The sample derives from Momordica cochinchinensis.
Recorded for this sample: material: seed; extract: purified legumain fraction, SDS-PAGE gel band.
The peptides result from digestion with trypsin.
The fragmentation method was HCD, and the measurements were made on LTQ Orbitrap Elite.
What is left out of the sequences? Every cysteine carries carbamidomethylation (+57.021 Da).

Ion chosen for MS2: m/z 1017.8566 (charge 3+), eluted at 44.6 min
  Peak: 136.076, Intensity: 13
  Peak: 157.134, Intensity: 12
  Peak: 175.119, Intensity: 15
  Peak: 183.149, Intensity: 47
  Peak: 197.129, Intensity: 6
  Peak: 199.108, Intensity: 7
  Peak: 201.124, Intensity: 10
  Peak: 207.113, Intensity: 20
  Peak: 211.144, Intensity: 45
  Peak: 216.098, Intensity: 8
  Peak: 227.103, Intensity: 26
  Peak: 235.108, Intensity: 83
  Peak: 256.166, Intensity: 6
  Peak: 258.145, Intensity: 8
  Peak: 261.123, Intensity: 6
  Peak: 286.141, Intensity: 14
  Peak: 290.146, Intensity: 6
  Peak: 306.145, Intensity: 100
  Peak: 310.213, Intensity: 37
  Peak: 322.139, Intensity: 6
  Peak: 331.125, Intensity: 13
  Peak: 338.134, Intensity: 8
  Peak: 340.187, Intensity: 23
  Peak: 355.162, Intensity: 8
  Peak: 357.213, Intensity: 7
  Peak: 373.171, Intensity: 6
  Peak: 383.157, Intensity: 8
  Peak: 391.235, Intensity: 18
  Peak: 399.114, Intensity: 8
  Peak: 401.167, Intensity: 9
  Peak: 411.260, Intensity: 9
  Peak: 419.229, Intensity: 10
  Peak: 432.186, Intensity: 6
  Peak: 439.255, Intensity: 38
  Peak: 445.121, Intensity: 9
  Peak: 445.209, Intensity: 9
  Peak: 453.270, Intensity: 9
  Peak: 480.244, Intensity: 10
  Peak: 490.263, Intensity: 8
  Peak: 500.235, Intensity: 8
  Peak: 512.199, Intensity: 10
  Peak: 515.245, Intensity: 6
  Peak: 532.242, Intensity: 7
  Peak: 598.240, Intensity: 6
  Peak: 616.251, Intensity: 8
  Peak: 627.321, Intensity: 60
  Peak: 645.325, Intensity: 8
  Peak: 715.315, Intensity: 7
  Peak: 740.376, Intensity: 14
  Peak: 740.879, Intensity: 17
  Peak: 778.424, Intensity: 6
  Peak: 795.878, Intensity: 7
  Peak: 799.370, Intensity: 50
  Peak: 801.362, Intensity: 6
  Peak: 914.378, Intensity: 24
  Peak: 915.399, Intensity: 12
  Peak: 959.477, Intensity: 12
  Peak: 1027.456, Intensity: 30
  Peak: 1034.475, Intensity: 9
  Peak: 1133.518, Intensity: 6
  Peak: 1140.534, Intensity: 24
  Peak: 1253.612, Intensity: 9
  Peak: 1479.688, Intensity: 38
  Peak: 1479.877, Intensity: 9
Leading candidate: YAAISQDNGLVPIVEPEILLDGDHSIDR via the M+2 peak
Chance of being right: 0.50
Other possibilities: YAAISQDN[Deamidated]GLVPIVEPEILLDGDHSIDR via the M+1 peak (0.35); something unlisted (0.15)
Source protein: Fructose-bisphosphate aldolase (LOC111020058, A0A6J1DHB9)
Location: 203-230
Neutral mass: 3050.548 Da (M+2 peak)
What each peak is, taking the likeliest candidate:
175.12  y(1)+
290.15  y(2)+
490.26  y(4)+
627.32  y(5)+
799.37  y(7)+
740.38  y(13)++
235.11  b(2)+
306.15  b(3)+
419.23  b(4)+
207.11  a(2)+
391.24  a(4)+
256.17  int. AAI
286.14  int. LDG
310.21  int. LVP
331.13  int. SQD
340.19  int. PEI
401.17  int. LDGD
439.26  int. PIVE
453.27  int. PEIL
136.08  imm(Y)
740.88  y(13)++ 13C